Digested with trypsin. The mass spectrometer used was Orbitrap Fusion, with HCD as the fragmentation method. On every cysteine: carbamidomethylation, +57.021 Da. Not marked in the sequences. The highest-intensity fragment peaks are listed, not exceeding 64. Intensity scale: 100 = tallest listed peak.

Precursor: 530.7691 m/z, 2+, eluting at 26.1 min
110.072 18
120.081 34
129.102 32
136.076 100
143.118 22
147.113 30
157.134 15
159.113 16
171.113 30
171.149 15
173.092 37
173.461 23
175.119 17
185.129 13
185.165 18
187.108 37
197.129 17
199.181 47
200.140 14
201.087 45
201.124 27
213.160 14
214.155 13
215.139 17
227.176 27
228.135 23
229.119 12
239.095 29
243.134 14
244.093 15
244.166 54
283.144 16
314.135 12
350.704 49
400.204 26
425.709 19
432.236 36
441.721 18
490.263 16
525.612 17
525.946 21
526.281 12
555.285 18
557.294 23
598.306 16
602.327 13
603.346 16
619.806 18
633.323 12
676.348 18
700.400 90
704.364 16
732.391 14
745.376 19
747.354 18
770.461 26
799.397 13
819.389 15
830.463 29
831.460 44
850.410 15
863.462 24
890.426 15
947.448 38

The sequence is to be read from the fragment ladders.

At charge 2+, a precursor m/z of 530.7691 gives a neutral mass of 1059.524 Da.

For the y series, read from the C-terminus and start from water plus a proton (19.018):
y1 147.113: +128.095 = K
y2 244.166: +97.053 = P
y? 557.294: +313.128 = a gap that this step does not resolve
y? 704.364: +147.070 = F
y? 819.389: +115.025 = D
y? 890.426: +71.037 = A
y? 947.448: +57.022 = G
Mass difference, last y ion to MH+: 113.08 = L/I

From these steps alone: LGADF[313.128 Da]PK. L is written for L/I.

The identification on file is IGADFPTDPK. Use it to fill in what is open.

313.128 = PTD (calculated 313.127)
Total: 1059.524 Da calculated, 1059.524 Da from the precursor.

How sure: high
Peak identities: 120.08 (imm(F)); 129.10 (y1-H2O); 143.12 (a2); 147.11 (y1); 171.11 (b2); 214.16 (a3); 244.17 (y2); 557.29 (y5); 704.36 (y6); 819.39 (y7); 890.43 (y8); 947.45 (y9)